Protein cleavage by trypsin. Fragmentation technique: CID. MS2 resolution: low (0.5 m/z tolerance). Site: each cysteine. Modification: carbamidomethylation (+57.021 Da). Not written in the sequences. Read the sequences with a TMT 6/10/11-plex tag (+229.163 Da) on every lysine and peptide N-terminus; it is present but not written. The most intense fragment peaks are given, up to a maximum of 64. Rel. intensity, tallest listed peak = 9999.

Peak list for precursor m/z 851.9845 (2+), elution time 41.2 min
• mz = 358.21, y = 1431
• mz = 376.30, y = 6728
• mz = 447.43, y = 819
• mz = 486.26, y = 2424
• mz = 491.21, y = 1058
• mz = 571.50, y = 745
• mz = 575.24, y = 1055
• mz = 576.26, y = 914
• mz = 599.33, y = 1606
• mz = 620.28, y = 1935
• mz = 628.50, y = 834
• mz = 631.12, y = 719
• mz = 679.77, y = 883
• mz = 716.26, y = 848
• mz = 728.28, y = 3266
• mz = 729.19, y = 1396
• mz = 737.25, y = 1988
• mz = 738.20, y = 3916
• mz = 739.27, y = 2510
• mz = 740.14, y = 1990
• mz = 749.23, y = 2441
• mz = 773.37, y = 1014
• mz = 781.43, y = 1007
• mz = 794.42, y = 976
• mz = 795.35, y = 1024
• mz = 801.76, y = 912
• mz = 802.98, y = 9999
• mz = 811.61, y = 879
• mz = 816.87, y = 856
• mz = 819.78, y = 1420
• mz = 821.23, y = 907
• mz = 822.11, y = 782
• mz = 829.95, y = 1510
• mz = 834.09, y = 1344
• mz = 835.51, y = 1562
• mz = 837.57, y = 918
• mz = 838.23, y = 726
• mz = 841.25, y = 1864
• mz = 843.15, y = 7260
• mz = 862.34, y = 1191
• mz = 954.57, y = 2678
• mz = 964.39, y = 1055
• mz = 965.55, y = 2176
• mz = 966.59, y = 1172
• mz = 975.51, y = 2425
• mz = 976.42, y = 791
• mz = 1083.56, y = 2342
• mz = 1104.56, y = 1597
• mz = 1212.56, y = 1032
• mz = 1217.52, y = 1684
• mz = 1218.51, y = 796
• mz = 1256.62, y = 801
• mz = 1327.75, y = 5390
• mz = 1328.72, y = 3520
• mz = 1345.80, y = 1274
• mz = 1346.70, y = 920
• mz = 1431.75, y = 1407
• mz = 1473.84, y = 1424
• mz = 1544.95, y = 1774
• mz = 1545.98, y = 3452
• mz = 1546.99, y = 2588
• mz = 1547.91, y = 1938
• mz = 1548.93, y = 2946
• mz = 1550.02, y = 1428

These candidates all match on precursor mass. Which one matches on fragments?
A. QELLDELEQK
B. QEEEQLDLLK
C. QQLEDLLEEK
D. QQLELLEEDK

D
Matching the b and y ions to the spectrum gives 4 for A, 4 for B, 11 for C and 18 for D.

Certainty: very high
Ion assignments: [(376.30, "y1"), (491.21, "y2"), (620.28, "y3"), (749.23, "y4"), (862.34, "y5"), (975.51, "y6"), (1104.56, "y7"), (1217.52, "y8"), (1345.80, "y9"), (358.21, "b1"), (486.26, "b2"), (599.33, "b3"), (728.28, "b4"), (841.25, "b5"), (954.57, "b6"), (1083.56, "b7"), (1212.56, "b8"), (1327.75, "b9"), (571.50, "a3"), (843.15, "parent-H2O^2"), (729.19, "b4 isotope"), (976.42, "y6 isotope"), (1218.51, "y8 isotope"), (1328.72, "b9 isotope"), (1346.70, "y9 isotope")]